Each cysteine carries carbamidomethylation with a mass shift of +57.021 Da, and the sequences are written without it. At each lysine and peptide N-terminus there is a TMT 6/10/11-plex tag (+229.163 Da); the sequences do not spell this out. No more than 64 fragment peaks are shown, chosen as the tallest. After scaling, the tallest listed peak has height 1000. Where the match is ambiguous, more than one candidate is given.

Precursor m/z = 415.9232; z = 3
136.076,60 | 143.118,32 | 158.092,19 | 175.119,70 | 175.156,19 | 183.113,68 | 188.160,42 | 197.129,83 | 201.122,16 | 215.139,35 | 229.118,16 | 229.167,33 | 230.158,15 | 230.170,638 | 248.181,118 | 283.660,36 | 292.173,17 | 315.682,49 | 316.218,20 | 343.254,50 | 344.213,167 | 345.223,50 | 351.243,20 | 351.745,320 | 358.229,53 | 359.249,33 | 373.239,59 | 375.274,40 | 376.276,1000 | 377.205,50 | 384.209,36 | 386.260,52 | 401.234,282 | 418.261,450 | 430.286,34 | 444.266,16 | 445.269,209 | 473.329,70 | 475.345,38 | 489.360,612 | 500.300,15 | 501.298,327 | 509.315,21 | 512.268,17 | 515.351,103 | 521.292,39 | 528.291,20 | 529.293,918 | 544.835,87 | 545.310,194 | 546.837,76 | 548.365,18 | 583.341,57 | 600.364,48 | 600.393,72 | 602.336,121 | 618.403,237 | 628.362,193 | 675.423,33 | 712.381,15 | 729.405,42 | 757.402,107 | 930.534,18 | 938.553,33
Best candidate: NGQVEIK (confidence 0.99)
Modifications: only the fixed ones | Monoisotopic mass: 1244.7494 Da | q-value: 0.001 | Protein: C4b-binding protein alpha chain (C4BPA, P04003) | Protein positions: 121-127 | Species: Homo sapiens | Observed mass: 1244.748 Da | Residues whose order the peaks leave open: none
Peak annotations: [(376.276, "y1"), (529.293, "b3"), (230.170, "tag ion"), (489.360, "y2"), (501.298, "a3"), (401.234, "b2"), (618.403, "y3"), (628.362, "b4"), (344.213, "b1"), (757.402, "b5"), (600.393, "y3-18"), (373.239, "a2"), (600.364, "a4"), (729.405, "a5"), (384.209, "b2-17"), (359.249, "y1-17"), (316.218, "a1"), (512.268, "b3-17"), (201.122, "int. VE-28"), (229.118, "int. VE")]

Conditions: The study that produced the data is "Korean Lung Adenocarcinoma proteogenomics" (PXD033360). Sample origin: Homo sapiens. Conditions of this sample: material: lung tissue; clinical group: never-smoker lung adenocarcinoma without EGFR or ALK alteration; extract: tryptic peptides, high-pH reversed-phase fraction, global proteome; fraction: 10. Proteolysis: trypsin. Instrument = Q Exactive; fragmentation = HCD.